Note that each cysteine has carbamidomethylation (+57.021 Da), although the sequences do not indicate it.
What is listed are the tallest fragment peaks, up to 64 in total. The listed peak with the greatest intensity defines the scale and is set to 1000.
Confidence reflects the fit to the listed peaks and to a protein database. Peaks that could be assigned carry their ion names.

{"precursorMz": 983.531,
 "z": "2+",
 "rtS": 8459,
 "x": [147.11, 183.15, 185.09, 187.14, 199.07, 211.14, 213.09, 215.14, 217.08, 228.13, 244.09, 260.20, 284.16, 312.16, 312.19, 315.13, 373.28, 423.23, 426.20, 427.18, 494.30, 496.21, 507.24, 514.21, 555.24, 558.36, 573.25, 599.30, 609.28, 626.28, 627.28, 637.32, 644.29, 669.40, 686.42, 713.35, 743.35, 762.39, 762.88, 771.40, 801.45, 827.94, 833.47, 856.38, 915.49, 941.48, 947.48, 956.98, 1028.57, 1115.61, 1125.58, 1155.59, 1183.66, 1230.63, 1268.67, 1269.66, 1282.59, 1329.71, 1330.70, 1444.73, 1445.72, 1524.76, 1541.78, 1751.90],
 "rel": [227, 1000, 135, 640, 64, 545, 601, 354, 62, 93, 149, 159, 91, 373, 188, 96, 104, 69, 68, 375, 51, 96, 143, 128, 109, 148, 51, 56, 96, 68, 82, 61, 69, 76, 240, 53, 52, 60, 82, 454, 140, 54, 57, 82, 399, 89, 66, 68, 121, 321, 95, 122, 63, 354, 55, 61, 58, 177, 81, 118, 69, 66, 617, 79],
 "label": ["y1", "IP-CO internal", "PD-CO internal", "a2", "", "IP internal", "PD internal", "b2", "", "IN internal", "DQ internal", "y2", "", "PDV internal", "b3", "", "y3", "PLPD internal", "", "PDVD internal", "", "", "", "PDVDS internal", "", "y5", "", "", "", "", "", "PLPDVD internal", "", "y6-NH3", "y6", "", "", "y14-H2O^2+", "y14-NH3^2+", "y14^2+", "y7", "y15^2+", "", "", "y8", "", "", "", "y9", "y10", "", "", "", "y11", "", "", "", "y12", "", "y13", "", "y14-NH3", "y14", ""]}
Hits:
#1 TIPLPDVDSINDQGQLLK - 99%
Mods: none
Elemental formula: C86H144N22O30
Theoretical neutral mass: 1965.0419 Da
Matched intensity: 79%
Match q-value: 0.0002
From protein: Troponin I 3 (tni-3, Q9XUN9)
Species: Caenorhabditis elegans
Neutral mass: 1965.047 Da

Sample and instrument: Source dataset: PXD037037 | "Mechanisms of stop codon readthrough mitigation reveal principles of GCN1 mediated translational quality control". Organisms in this study: Caenorhabditis elegans and Homo sapiens. Digestion enzyme: trypsin. Which instrument and fragmentation? Q Exactive HF and HCD.